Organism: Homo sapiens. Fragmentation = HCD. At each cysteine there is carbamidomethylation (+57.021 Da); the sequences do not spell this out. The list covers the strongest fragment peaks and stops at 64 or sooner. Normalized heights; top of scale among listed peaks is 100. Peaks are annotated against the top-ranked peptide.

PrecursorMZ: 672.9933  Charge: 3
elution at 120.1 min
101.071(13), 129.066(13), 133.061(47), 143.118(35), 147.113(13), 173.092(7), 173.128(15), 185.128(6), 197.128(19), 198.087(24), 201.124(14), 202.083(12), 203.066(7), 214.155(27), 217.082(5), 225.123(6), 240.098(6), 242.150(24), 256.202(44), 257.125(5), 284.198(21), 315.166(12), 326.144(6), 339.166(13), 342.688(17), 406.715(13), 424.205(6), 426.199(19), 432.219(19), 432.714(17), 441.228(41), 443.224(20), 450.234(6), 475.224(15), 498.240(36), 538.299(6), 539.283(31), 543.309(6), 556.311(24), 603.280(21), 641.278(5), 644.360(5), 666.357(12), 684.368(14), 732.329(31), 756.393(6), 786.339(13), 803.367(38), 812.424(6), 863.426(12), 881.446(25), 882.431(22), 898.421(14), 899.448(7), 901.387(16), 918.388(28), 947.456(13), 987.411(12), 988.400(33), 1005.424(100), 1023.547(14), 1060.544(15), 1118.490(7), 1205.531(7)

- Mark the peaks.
  y9+ (1005.424) | y1+ (133.061) | y7+ (803.367) | y9-NH3+ (988.400) | b5-NH3+ (539.283) | y6+ (732.329) | y8+ (918.388) | a2+ (214.155) | b8-H2O+ (881.446) | b5+ (556.311) | b2+ (242.150) | b8-NH3+ (882.431) | y5+ (603.280) | b4+ (443.224) | b4-NH3+ (426.199) | internal IS-CO (173.128) | y4+ (475.224) | b6+ (684.368) | internal IS (201.124) | a1+ (101.071) | y7-NH3+ (786.339) | internal ISN (315.166) | internal SN (202.083) | y9-H2O+ (987.411) | b6-H2O+ (666.357) | y10+ (1118.490) | y11+ (1205.531) | internal SD (203.066) | b8+ (899.448) | b5-H2O+ (538.299) | b7+ (812.424) | b2-NH3+ (225.123) | internal QQ (257.125)

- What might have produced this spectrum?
  QISNLQQSISDAEQRGEN
Confidence: high, 99%

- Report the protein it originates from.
  Keratin, type II cytoskeletal 1 (KRT1, P04264), residues 418 to 435.